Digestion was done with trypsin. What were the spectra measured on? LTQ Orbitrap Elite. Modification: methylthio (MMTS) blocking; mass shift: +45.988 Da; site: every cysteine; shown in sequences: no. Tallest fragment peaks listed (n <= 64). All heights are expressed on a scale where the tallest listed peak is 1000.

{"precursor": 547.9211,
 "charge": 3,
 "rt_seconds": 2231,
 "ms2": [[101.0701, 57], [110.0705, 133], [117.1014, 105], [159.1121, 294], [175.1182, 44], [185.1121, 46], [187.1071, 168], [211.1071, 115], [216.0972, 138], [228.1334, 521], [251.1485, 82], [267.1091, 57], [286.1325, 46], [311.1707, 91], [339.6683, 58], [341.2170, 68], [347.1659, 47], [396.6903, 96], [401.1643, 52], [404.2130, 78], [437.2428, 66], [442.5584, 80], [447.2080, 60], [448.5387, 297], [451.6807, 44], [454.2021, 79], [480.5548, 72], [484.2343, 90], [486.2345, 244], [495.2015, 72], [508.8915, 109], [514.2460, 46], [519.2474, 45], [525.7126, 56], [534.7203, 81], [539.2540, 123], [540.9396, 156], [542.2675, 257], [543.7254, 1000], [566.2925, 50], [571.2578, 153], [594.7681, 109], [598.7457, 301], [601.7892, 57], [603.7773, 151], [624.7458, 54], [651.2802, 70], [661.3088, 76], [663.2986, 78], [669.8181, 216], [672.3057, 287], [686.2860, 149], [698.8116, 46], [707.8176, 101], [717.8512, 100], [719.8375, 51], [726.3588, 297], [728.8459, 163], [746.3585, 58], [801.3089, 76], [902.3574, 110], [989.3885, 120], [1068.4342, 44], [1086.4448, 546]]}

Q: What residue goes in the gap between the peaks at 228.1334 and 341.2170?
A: The observed gap, 113.0836, agrees with the residue mass of leucine or isoleucine (L/I), 113.0841.

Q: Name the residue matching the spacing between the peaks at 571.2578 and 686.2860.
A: The observed gap, 115.0282, agrees with the residue mass of asparagine (N) with deamidation, 115.0269.

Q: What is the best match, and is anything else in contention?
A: {"VQISQPSTDN[Deamidated]SHGDR": 0.99}

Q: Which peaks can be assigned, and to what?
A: 175.12 -> y(1) +R, 347.17 -> y(3) +GD, 484.23 -> y(4) +H, 571.26 -> y(5) +S, 286.13 -> y(5)++, 686.29 -> y(6) +N[Deamidated], 801.31 -> y(7) +D, 401.16 -> y(7)++, 902.36 -> y(8) +T, 451.68 -> y(8)++, 989.39 -> y(9) +S, 495.20 -> y(9)++, 1086.44 -> y(10) +P, 543.73 -> y(10)++, 651.28 -> y(12)++ +SQ, 707.82 -> y(13)++ +I, 228.13 -> b(2) +VQ, 341.22 -> b(3) +I, 1068.43 -> y(10)-H2O, 534.72 -> y(10)-H2O++, 598.75 -> y(11)-H2O++, 698.81 -> y(13)-H2O++, 211.11 -> b(2)-NH3, 216.10 -> SQ internal, 101.07 -> imm. Q, 110.07 -> imm. H

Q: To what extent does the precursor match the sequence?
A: The error is +1.5 ppm, given a calculated m/z of 547.9203.

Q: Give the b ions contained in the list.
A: b2 and b3.